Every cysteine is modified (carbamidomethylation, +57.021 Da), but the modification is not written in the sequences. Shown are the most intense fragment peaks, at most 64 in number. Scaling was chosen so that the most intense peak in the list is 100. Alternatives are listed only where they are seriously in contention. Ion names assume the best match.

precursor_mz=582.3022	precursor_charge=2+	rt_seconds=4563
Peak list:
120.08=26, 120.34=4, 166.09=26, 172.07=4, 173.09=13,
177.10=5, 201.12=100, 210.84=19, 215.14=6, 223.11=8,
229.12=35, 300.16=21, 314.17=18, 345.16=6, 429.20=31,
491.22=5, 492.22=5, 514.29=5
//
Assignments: 229.12 -> b2 | 429.20 -> b4 | 120.08 -> imm F | 166.09 -> y1 | 300.16 -> b3 | 314.17 -> int. IAE | 173.09 -> int. TA | 223.11 -> y2 | 215.14 -> int. IT | 491.22 -> y5-H2O | 492.22 -> y5-NH3 | 172.07 -> int. NG
Rank 1: DIAEIITANGF
Match probability: 99%
Other possibilities: none close
Mods: none | Mass error: +2.4 ppm | Cleavages seen: 5 of 10 | Protein: Large ribosomal subunit protein bL9 (rplI, Q57ER5) | Protein positions: 97-107 | Precursor neutral mass: 1162.590 Da | Stretches of unproven order: D1-I2, I5-N9

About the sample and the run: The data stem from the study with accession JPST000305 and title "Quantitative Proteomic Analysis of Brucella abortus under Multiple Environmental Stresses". Material from Brucella abortus was analysed. The sample: strain: 104-M; material: cells. The proteins underwent trypsin digestion. The mass spectrometer used for acquisition was Q Exactive.